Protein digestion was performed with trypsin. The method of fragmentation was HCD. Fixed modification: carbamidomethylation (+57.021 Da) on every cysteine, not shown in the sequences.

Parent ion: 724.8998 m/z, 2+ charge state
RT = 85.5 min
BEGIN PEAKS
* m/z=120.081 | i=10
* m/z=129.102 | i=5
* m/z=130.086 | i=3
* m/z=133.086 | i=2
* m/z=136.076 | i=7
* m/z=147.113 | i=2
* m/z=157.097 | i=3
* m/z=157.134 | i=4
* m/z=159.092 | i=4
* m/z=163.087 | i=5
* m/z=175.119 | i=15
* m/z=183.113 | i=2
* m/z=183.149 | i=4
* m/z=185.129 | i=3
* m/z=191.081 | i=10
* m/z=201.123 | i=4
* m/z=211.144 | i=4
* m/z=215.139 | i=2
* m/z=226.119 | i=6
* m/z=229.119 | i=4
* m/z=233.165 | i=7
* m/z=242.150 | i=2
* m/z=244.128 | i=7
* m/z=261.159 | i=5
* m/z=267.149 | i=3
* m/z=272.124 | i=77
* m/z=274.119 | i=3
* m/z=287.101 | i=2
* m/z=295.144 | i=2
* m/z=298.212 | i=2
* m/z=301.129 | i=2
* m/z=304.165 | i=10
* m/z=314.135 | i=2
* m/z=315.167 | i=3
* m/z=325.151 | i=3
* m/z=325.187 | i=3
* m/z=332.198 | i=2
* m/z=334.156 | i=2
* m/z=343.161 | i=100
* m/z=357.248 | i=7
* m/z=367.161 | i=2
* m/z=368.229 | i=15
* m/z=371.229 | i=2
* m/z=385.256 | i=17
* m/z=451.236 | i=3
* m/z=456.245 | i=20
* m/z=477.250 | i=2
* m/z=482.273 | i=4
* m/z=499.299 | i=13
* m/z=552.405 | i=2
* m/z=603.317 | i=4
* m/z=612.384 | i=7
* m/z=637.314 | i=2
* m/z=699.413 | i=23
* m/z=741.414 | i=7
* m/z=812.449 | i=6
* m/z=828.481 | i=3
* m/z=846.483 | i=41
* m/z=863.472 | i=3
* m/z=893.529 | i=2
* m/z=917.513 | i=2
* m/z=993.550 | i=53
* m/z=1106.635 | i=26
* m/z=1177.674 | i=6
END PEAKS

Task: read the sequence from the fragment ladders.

The precursor appears at m/z 724.8998 with charge 2+; its neutral mass is 1447.785 Da.

Here is the y series, read from the C-terminus and starting from water plus a proton (19.018):
y1 175.119: +156.101 = R
y3 385.256: +210.137 = a gap, perhaps L/I + P
y4 499.299: +114.043 = N
y5 612.384: +113.085 = L/I
y6 699.413: +87.029 = S
y7 846.483: +147.070 = F
y8 993.550: +147.067 = F
y9 1106.635: +113.085 = L/I
y10 1177.674: +71.039 = A
Subtract the last y ion from the whole peptide (MH+): 271.12 = a gap, perhaps D + R

From the N-terminus, the b series, with one proton (1.007) as its origin:
b2 272.124: +271.117 = a gap, perhaps D + R
b3 343.161: +71.037 = A
b4 456.245: +113.084 = L/I
b5 603.317: +147.072 = F

Together the steps give (271.117 Da)ALFFSLN(210.137 Da)R, with each open stretch written as its mass. Leu and Ile weigh the same, so both are written L.

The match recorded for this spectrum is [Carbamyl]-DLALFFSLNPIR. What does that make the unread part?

The gap of 271.117 is [Carbamyl]-DL, calculated 271.117.
The gap of 210.137 is PI, calculated 210.137.
Total: 1447.782 Da calculated, 1447.785 Da from the precursor.

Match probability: 99%
Assignments:
- imm(F), 120.081
- LA-28 internal, 157.134
- y1, 175.119
- SL-18 internal, 183.113
- PI-28 internal, 183.149
- LA internal, 185.129
- SL internal, 201.123
- PI internal, 211.144
- LF-28 internal, 233.165
- a2, 244.128
- LF internal, 261.159
- FF-28 internal, 267.149
- b2, 272.124
- FF internal, 295.144
- LAL internal, 298.212
- a3, 315.167
- b3-18, 325.151
- LNP internal, 325.187
- ALF internal, 332.198
- b3, 343.161
- y3-17, 368.229
- y3, 385.256
- b4, 456.245
- y4-17, 482.273
- y4, 499.299
- b5, 603.317
- y5, 612.384
- y6, 699.413
- y7, 846.483
- y8, 993.550
- y9, 1106.635
- y10, 1177.674